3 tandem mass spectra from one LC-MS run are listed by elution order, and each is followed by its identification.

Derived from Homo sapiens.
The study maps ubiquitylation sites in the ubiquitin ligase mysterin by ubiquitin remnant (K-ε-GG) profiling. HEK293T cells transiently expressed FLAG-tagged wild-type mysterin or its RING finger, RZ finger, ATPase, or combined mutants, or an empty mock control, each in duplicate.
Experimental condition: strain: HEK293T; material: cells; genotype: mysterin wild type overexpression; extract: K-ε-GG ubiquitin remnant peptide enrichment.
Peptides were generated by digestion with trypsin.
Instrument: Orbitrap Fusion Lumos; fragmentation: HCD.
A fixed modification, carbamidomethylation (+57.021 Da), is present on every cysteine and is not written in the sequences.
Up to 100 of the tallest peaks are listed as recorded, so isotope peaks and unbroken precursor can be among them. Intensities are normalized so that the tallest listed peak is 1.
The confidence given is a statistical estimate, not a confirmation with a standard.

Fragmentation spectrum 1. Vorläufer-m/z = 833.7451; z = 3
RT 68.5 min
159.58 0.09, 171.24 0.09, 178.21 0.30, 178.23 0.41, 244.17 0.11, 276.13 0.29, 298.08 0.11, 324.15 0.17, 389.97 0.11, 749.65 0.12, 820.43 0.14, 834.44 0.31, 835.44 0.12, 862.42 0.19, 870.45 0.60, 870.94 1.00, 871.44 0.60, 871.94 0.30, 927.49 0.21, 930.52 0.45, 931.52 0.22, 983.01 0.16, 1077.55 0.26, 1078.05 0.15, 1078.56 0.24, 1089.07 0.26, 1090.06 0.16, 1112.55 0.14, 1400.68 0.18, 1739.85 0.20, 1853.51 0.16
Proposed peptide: AGFAGDQIPK[GG]YCFPNYVGRPK (0.90)
Mods: a diglycine remnant of ubiquitin on K10
Molecular formula: C114H167N31O31S
Mass error: -1.2 ppm
Peak labels:
y2 244.17
y8 930.52
y11 1400.68
y13 1739.85
y13^2+ 870.45
y18^2+ 1112.55
b3 276.13
y13^2+ iso1 870.94
y13^2+ iso2 871.44
y13^2+ iso3 871.94
y8 iso1 931.52

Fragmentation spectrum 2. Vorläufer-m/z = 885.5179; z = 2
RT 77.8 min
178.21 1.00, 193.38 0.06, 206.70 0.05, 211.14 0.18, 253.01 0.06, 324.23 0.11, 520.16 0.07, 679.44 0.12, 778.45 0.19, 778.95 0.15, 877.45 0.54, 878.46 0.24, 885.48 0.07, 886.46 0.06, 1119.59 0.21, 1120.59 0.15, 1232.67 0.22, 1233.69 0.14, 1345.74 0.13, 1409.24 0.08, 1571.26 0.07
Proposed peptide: LTPLILK[GG]PFGNSISR (0.90)
Mods: a diglycine remnant of ubiquitin on K7
Molecular formula: C81H136N22O22
Mass error: +0.7 ppm
Peak labels:
y8 877.45
y9 1119.59
y10 1232.67
y11 1345.74
y13^2+ 778.45
internal-PL 211.14
internal-PLI 324.23
internal-PLILK[GG] 679.44
y13^2+ iso1 778.95
y8 iso1 878.46
y9 iso1 1120.59

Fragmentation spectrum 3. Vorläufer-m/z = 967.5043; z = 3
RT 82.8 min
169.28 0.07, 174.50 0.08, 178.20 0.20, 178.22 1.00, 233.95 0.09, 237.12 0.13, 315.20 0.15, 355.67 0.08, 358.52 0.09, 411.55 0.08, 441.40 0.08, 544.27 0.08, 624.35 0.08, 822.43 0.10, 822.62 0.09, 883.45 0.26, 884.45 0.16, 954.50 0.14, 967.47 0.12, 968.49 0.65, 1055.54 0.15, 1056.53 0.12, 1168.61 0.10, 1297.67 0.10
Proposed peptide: TYNASITLQQQLK[GG]ELTAPDENIPAK (0.90)
Mods: a diglycine remnant of ubiquitin on K13
Molecular formula: C126H206N34O44
Mass error: -0.6 ppm
Peak labels:
y3 315.20
y8 883.45
y9 954.50
y10 1055.54
y11 1168.61
y12 1297.67
a2 237.12
y8 iso1 884.45